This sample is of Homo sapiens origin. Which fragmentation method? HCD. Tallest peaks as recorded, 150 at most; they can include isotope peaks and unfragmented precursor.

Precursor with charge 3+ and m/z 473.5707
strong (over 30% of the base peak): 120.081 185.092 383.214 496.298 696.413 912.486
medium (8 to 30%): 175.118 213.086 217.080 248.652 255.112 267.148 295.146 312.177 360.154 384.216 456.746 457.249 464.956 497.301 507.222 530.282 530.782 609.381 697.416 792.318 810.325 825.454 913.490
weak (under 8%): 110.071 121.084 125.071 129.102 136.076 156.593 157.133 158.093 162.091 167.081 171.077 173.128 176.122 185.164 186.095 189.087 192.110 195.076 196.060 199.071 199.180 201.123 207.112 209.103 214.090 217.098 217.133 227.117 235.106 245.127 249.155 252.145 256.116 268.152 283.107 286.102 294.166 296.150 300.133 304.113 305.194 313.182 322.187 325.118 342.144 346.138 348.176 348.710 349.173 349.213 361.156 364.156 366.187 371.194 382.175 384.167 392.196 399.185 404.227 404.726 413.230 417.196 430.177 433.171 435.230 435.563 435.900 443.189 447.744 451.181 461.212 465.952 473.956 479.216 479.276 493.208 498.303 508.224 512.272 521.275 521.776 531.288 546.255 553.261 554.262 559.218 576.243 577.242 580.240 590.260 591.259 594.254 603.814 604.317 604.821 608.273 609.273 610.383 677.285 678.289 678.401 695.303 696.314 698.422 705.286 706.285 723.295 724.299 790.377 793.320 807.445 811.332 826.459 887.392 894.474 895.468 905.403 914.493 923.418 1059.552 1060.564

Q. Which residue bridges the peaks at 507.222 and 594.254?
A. Between the peaks lies a gap of 87.032, matching serine (S), for which the residue mass is 87.032.

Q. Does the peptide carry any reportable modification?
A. The answer is no.

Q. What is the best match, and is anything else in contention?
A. DPFFSESILAHR, confident

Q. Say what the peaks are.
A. 110.071 = H immonium, 120.081 = F immonium, 121.084 = F immonium+i, 156.593 = y2²⁺, 158.093 = y1-NH3, 173.128 = internal SI-CO, 175.118 = y1, 176.122 = y1+i, 185.092 = a2, 186.095 = a2+i, 189.087 = internal SE-CO, 192.110 = y3²⁺, 195.076 = b2-H2O, 199.071 = internal SE-H2O, 201.123 = internal SI, 207.112 = internal FS-CO, 209.103 = internal AH, 213.086 = b2, 214.090 = b2+i, 217.080 = internal SE, 217.098 = internal FS-H2O, 217.133 = internal PF-CO, 235.106 = internal FS, 245.127 = internal PF, 248.652 = y4²⁺, 249.155 = y4²⁺+i, 267.148 = internal FF-CO, 268.152 = internal FF-CO+i, 286.102 = internal SES-H2O, 294.166 = y2-H2O, 295.146 = internal FF, 296.150 = internal FF+i, 304.113 = internal SES, 305.194 = y5²⁺, 312.177 = y2, 313.182 = y2+i, 322.187 = internal LAH, 342.144 = b3-H2O, 348.710 = y6²⁺, 349.213 = y6²⁺+i, 360.154 = b3, 361.156 = b3+i, 366.187 = y3-NH3, 382.175 = internal FFS, 383.214 = y3, 384.216 = y3+i, 392.196 = internal PFF, 404.227 = y7-H2O²⁺, 404.726 = y7-H2O²⁺+i, 413.230 = y7²⁺, 417.196 = internal SESI, 435.230 = y11³⁺, 447.744 = y8-H2O²⁺, 451.181 = internal FSES, 456.746 = y8²⁺, 457.249 = y8²⁺+i, 479.276 = y4-NH3, 496.298 = y4, 497.301 = y4+i, 498.303 = y4+2i, 507.222 = b4, 508.224 = b4+i, 521.275 = y9-H2O²⁺, 521.776 = y9-H2O²⁺+i, 530.282 = y9²⁺, 530.782 = y9²⁺+i, 531.288 = y9²⁺+2i, 576.243 = b5-H2O, 577.242 = b5-H2O+i, 594.254 = b5, 603.814 = y10²⁺, 604.317 = y10²⁺+i, 604.821 = y10²⁺+2i, 608.273 = internal PFFSE, 609.273 = internal PFFSE+i, 609.381 = y5, 610.383 = y5+i, 678.401 = y6-H2O, 695.303 = a6, 696.413 = y6, 697.416 = y6+i, 698.422 = y6+2i, 705.286 = b6-H2O, 706.285 = b6-H2O+i, 723.295 = b6, 724.299 = b6+i, 792.318 = b7-H2O, 793.320 = b7-H2O+i, 807.445 = y7-H2O, 810.325 = b7, 811.332 = b7+i, 825.454 = y7, 826.459 = y7+i, 894.474 = y8-H2O, 905.403 = b8-H2O, 912.486 = y8, 913.490 = y8+i, 914.493 = y8+2i, 923.418 = b8, 1059.552 = y9, 1060.564 = y9+i